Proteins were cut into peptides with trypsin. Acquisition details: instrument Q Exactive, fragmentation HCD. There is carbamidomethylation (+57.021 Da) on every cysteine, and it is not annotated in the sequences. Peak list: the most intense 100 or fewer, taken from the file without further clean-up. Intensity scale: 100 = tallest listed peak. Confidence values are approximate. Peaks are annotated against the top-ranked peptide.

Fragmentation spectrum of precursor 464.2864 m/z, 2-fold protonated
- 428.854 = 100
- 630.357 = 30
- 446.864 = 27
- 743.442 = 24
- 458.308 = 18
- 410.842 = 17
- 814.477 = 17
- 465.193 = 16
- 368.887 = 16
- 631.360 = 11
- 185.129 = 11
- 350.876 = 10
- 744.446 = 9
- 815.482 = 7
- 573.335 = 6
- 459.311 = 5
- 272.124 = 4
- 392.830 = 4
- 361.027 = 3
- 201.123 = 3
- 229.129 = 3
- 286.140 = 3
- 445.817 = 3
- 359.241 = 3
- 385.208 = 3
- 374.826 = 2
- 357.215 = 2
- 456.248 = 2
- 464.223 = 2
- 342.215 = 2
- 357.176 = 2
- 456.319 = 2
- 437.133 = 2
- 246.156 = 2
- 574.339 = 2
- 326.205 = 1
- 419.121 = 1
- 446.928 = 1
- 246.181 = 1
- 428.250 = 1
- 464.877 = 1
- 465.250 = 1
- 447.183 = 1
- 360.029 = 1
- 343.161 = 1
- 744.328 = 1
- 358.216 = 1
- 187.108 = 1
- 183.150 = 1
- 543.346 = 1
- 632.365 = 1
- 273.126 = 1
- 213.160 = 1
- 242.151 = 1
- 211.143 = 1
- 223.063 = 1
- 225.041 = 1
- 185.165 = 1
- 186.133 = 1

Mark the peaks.
630.357  y6
743.442  y7
458.308  y4
814.477  y8
631.360  y6 13C
185.129  b2
744.446  y7 13C
815.482  y8 13C
573.335  y5
459.311  y4 13C
272.124  int. GDV
229.129  y2-NH3
286.140  int. IGD
359.241  y3
385.208  int. IGDV
342.215  y3-NH3
357.176  int. AIGD
246.156  y2
574.339  y5 13C
632.365  y6 13C2
273.126  int. GDV 13C
242.151  int. AIG
186.133  b2 13C

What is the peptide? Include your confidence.
#1 IAIGDVIAR (confidence 0.99)

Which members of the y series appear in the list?
y2, y3, y4, y5, y6, y7 and y8.

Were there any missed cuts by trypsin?
Zero missed sites.

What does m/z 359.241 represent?
Identity of m/z 359.241: y3 - the last 3 residues (IAR), charge 1+.